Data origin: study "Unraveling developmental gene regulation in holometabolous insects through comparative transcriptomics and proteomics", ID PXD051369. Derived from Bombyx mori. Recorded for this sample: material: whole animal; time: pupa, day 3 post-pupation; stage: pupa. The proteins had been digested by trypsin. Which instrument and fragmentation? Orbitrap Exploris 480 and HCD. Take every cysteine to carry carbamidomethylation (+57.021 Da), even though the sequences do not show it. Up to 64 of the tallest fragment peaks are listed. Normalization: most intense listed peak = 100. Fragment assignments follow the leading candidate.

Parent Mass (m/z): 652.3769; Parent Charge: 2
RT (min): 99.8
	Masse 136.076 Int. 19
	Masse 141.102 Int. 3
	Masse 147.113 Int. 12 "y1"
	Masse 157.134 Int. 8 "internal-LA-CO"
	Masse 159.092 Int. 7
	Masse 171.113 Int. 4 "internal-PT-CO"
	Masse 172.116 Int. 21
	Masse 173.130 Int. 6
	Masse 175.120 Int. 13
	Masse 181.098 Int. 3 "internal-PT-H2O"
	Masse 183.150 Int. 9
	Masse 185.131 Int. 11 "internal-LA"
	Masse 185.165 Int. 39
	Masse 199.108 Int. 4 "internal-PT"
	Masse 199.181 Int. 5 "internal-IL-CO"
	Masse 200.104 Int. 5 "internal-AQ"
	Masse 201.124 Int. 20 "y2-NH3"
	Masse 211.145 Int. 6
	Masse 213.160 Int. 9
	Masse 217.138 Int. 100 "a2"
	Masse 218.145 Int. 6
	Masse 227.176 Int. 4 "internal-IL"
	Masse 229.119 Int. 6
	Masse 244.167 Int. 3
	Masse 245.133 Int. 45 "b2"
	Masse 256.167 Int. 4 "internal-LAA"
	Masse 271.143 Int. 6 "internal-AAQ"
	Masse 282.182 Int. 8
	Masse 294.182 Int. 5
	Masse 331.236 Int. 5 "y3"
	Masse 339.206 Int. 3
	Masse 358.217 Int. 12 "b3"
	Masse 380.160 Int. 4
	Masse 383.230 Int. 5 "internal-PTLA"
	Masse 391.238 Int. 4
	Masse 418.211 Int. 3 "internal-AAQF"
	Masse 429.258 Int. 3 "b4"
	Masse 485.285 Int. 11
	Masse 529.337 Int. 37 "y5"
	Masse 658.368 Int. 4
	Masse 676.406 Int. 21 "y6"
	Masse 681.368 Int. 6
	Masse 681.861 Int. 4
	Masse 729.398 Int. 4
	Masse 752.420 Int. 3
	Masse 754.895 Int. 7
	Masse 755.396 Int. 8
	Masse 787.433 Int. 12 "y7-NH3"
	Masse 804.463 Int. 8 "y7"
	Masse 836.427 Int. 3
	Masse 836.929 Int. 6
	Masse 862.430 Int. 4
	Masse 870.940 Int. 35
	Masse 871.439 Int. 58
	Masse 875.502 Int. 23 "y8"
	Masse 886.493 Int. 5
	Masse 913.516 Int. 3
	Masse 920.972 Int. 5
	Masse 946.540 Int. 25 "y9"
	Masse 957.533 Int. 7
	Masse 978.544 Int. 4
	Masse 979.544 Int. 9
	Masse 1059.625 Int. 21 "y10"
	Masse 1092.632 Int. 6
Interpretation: MILAAQFPTLAK - 99%
Modified residues: none | Bond coverage: 8 of 11 | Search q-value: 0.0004 | Source protein: unspecific monooxygenase (CYP9G3, B1AAB3) | Precursor neutral mass: 1302.739 Da | Residues the ladder does not order: M1-I2, P8-T9, L10-A11